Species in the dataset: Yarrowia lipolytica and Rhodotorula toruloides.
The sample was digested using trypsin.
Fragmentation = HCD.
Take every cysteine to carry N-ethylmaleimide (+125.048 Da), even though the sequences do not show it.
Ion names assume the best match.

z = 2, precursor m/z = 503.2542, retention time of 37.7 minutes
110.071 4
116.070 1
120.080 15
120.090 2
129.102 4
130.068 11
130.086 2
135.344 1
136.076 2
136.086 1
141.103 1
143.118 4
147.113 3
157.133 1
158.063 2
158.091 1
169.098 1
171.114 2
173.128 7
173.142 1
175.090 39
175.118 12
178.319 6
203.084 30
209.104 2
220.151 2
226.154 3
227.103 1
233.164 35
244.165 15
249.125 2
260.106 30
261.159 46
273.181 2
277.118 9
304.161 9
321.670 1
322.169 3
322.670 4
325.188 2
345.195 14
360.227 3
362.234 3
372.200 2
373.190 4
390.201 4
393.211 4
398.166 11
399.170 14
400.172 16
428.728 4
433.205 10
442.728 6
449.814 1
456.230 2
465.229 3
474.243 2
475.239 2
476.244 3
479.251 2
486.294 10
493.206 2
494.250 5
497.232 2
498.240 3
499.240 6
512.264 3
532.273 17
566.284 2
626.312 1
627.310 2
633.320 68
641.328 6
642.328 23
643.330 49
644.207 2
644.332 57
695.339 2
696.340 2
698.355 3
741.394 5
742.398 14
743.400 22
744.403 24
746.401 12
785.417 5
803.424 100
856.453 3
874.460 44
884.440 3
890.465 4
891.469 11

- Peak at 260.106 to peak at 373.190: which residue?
  Gap of 113.084 observed, consistent with residue mass 113.084 for leucine or isoleucine (L/I).

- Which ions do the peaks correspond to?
  175.118 → y1
304.161 → y2
433.205 → y3
532.273 → y4
633.320 → y5
746.401 → y6
803.424 → y7
874.460 → y8
203.084 → b2
260.106 → b3
373.190 → b4
158.091 → y1-NH3
785.417 → y7-H2O
393.211 → y7-H2O++
856.453 → y8-H2O
428.728 → y8-H2O++
456.230 → b5-H2O
175.090 → a2
345.195 → a4
494.250 → precursor-H2O++
143.118 → int(GL-CO)
171.114 → int(GL)

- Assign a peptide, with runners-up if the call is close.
  MAGLTVEER - 0.99